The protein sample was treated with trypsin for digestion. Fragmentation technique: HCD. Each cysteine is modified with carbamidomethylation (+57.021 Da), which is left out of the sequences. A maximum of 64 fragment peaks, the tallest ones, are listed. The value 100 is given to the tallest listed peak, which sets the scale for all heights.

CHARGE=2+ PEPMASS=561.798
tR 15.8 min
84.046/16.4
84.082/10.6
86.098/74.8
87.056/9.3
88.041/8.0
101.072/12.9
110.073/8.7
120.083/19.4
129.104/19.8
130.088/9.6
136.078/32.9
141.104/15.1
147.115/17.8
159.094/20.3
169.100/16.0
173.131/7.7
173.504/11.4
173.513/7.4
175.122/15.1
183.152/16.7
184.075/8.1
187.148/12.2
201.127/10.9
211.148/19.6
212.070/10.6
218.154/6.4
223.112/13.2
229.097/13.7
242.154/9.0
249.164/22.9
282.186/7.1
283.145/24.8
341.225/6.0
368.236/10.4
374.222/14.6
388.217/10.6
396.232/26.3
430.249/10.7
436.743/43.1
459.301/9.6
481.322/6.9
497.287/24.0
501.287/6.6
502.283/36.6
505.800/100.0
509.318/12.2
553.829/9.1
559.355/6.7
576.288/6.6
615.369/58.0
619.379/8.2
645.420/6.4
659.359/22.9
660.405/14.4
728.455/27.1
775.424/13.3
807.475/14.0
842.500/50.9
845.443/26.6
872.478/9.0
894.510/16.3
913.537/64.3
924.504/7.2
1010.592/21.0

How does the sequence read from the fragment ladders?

From precursor m/z 561.798 and charge 2+, the neutral mass comes to 1121.581 Da.

The y ions, taken from the C-terminus, build up from water plus a proton (19.018):
y1 147.115: +128.097 = K
y(n) 559.355: +412.240 = an unassigned stretch
y(n) 660.405: +101.050 = T
y(n) 807.475: +147.070 = F
y(n) 894.510: +87.035 = S
The whole peptide (MH+) lies 228.08 above the last y ion, matching a gap that may be M + P, or N + N (this step gives no order)

What the steps support is (228.08 Da)SFT(412.240 Da)K; they leave the rest open.

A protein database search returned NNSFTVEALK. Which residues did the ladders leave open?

Gap 228.08 -> NN (228.086)
Gap 412.240 -> VEAL (412.232)
Peptide mass: 1121.572 Da (calculated).

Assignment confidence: 98%
Annotated peaks: 84.046 Imm-E-H2O, 84.082 Imm-K-NH3, 86.098 Imm-L/I, 87.056 a1, 120.083 Imm-F, 129.104 y1-H2O, 130.088 y1-NH3, 147.115 y1, 212.070 b2-NH3, 229.097 b2, 559.355 y5, 660.405 y6, 807.475 y7, 894.510 y8